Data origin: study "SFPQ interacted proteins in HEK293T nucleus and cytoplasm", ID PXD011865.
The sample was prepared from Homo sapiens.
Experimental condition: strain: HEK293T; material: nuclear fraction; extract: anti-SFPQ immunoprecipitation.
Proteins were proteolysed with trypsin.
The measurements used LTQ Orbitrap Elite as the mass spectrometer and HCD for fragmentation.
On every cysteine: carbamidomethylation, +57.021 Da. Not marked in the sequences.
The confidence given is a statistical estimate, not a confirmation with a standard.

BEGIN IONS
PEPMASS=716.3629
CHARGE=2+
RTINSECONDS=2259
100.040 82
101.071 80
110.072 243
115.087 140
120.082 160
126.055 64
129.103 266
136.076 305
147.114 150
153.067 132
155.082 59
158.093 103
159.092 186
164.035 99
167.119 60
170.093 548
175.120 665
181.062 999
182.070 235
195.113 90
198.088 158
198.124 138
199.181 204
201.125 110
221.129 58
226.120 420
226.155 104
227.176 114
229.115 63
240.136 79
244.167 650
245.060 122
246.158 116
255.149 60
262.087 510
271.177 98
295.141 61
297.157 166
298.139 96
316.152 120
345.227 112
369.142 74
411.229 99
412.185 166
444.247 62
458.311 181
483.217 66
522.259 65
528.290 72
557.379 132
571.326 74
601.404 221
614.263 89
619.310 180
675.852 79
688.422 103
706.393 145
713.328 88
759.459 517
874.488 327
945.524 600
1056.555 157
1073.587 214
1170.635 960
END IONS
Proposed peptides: {"NM[+15.9949]PQADAMVLVAR": "near certain"}
Formula: C59H102N18O19S2; Monoisotopic mass: 1430.7010 Da; Precursor mass error: +7.1 ppm; Measured neutral mass: 1430.711 Da
Fragment assignments:
101.071 Imm-Q
158.093 y1-NH3
175.120 y1
198.088 b2-CH4SO
245.060 b2-NH3
246.158 y2
262.087 b2
295.141 b3-CH4SO
297.157 int. PQA
345.227 y3
412.185 int. PQAD
458.311 y4
528.290 y10-H2O²⁺
557.379 y5
614.263 int. PQADAM
688.422 y6
759.459 y7
874.488 y8
945.524 y9
1056.555 y10-NH3
1073.587 y10
1170.635 y11